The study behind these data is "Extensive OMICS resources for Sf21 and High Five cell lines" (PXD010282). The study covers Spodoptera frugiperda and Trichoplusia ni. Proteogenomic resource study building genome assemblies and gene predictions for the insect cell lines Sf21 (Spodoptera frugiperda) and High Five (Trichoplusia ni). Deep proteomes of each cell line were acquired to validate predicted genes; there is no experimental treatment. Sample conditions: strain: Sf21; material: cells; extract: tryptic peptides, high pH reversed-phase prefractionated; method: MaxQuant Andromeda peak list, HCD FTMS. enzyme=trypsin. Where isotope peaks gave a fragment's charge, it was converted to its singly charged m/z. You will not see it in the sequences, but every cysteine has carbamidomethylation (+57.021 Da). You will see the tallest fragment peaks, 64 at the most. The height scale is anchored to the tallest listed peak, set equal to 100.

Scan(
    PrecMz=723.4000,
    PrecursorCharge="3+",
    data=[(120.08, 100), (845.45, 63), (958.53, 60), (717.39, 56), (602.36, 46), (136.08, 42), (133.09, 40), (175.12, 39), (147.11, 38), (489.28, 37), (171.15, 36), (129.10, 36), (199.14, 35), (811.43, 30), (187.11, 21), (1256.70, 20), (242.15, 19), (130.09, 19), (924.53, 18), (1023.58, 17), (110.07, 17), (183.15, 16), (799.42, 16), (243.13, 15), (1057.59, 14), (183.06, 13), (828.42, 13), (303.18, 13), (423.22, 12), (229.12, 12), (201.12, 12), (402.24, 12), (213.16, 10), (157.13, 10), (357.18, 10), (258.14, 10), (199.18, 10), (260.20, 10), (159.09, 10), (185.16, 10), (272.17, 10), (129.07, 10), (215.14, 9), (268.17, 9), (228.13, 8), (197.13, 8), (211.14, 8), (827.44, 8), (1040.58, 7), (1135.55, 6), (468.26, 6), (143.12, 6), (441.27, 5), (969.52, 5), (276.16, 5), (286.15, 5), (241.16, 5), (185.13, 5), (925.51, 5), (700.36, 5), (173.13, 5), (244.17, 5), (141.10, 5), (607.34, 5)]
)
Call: VVLETEQIGAAVLQDLSVQR
How sure: confident
Mass error: -3.1 ppm | Share of listed intensity explained: 55% | Cleavages seen: 15 of 19 | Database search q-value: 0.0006 | Protein: SFRICE_013161 (LOC118272159, A0A2H1WYR5) | Location: 132-151
Fragment ions: 129.07 = int GA, 171.15 = a2, 173.13 = int LS-CO, 175.12 = y1, 185.16 = int VL-CO, 187.11 = int SV, 199.14 = b2, 201.12 = int LS, 213.16 = int VL, 215.14 = int LE-CO, 228.13 = int VQ, 229.12 = int DL, 242.15 = int QI, 243.13 = int LE, 286.15 = y2-NH3, 303.18 = y2, 357.18 = int LQD, 402.24 = y3, 423.22 = y7++, 441.27 = b4, 489.28 = y4, 602.36 = y5, 700.36 = y6-NH3, 717.39 = y6, 799.42 = b7, 827.44 = y7-H2O, 828.42 = y7-NH3, 845.45 = y7, 958.53 = y8, 969.52 = b9, 1040.58 = b10, 1057.59 = y9, 1256.70 = y12